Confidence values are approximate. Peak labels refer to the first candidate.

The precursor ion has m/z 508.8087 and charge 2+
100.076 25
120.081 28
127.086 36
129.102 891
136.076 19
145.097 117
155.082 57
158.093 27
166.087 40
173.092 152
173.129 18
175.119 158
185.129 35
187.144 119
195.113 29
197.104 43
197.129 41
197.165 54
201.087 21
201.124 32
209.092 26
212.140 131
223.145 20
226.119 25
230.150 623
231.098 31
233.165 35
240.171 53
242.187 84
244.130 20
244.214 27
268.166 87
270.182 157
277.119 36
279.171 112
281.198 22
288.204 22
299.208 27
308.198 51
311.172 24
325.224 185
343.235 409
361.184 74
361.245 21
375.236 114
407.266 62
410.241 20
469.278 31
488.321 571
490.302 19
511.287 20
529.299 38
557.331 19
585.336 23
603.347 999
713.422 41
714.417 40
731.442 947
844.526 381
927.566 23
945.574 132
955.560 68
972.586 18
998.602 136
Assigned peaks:
175.119  y1 +R
288.204  y2 +I
375.236  y3 +S
488.321  y4 +I
603.347  y5 +D
731.442  y6 +K
844.526  y7 +L
945.574  y8 +T
173.092  b2 +AT
529.299  b5 +LKD
158.093  y1-NH3
585.336  y5-H2O
714.417  y6-NH3
927.566  y8-H2O
155.082  b2-H2O
268.166  b3-H2O
511.287  b5-H2O
145.097  a2
173.129  int. IS-CO
201.124  int. IS
242.187  int. LK
244.130  int. KD
325.224  int. TLK-H2O
343.235  int. TLK
First choice: ATLKDISIR
P(correct): 99%
Mods: none
Monoisotopic mass: 1015.6026 Da
Precursor mass error: +0.2 ppm
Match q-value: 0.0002
Protein: F-ATPase gamma subunit (CELE_Y69A2AR.18, Q95XJ0)
Protein positions: 26-34
Precursor neutral mass: 1015.603 Da
Stretches of unproven order: none

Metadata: The sample was sourced from Caenorhabditis elegans. Conditions of this sample: strain: syp-4::ha(ie29); gfp::cosa-1(meIs8); genotype: HA-tagged SYP-4, GFP-tagged COSA-1; material: meiotic nuclei from germline; time: young adult (48 hours after L1); medium: peptone-enriched nematode growth medium with E. coli OP50; treatment: bait: anti-HA antibody (SYP-4::HA); extract: anti-HA immunoprecipitation, in-gel digestion. Proteins were digested with chymotrypsin.